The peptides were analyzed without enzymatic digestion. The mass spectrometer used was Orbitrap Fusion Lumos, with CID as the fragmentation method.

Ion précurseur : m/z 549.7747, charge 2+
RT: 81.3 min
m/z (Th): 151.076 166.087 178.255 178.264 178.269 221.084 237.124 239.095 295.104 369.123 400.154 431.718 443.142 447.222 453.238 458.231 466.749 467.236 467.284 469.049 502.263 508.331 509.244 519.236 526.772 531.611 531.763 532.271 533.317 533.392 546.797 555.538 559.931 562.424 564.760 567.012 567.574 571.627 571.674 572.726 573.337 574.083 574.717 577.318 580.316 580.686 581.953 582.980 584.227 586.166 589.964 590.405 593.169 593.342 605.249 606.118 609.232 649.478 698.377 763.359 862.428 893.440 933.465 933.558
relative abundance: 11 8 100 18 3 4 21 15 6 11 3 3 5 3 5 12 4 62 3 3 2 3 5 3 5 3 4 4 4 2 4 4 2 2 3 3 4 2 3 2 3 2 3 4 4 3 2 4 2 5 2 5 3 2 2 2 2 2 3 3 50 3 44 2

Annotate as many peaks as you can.
166.087: y1 +F, 237.124: y2 +A, 580.316: y5 +PFV, 519.236: b4, 763.359: b6 +PF, 862.428: b7 +V, 431.718: b7^2+, 933.465: b8 +A, 467.236: b8^2+, 458.231: b8-18^2+

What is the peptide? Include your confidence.
FHSFPFVAF
Confidence: very high, 98%

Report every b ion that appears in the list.
b4, b6, b7 and b8.

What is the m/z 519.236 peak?
Assignment for m/z 519.236: b4, i.e. the first 4 residues (FHSF), charge 1+.

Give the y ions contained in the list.
y1, y2 and y5.